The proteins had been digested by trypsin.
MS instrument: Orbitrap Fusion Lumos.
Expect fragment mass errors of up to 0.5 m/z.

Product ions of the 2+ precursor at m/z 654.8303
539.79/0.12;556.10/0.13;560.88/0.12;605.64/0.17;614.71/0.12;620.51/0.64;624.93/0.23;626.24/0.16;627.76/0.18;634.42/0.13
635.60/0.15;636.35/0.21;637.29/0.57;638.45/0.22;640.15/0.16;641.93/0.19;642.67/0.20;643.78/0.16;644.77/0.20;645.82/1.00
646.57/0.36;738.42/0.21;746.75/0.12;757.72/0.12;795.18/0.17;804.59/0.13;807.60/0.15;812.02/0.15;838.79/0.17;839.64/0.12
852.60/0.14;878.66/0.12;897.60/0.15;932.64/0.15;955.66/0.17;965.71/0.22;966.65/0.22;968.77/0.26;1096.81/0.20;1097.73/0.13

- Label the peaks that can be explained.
  637.29 (y(5)) | 897.60 (y(7)) | 968.77 (y(8)) | 1096.81 (y(9)) | 605.64 (y(10)^2) | 932.64 (b(8)) | 620.51 (y(5)-NH3) | 645.82 (prec-H2O^2) | 638.45 (y(5) M+1) | 1097.73 (y(9) M+1)

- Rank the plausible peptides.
  VLQAMELM[+15.9949]TEK
Est. probability: 90%
Competing matches: VLQAM[+15.9949]ELMTEK (prob. 10%)
Too few site-determining ions to place the modification firmly.